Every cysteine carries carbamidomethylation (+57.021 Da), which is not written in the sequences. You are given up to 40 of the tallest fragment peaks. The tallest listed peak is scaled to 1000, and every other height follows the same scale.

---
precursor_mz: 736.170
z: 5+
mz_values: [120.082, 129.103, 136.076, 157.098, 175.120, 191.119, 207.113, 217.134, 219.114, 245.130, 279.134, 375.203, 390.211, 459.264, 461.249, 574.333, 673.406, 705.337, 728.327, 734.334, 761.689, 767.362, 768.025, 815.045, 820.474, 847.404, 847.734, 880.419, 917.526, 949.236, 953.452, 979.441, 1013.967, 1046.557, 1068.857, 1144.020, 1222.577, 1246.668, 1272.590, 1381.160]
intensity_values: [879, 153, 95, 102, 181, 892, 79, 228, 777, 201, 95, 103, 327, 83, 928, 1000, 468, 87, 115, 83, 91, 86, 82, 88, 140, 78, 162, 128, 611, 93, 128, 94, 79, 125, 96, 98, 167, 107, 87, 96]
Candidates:
- AFVGVNDSGNHQLISHWMQTHASIEPFVIATNR | very likely
PTMs: none | Explained intensity: 78% | Bond coverage: 12 of 32 | Observed mass: 3675.814 Da | Order taken from the database: A1-F2, V3-G4, V5-G9, N10-A22, S23-I24, T31-N32
Fragment assignments:
120.082 → imm F
129.103 → VG-CO internal
157.098 → VG internal
175.120 → y1
191.119 → a2
217.134 → PF-CO internal
219.114 → b2
245.130 → PF internal
375.203 → b4
390.211 → y3
459.264 → y8 2+
461.249 → y4
574.333 → y5
673.406 → y6
820.474 → y7
847.404 → b9
917.526 → y8
1046.557 → y9
1246.668 → y11

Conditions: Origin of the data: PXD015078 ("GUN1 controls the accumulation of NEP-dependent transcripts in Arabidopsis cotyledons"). In terms of species, the sample is from Arabidopsis thaliana. Recorded for this sample: strain: Col-0; genotype: wild type; material: seedlings (cotyledons); treatment: lincomycin; time: 6 days after sowing; extract: soluble protein fraction. The digesting enzyme was trypsin. The instrument was Q Exactive.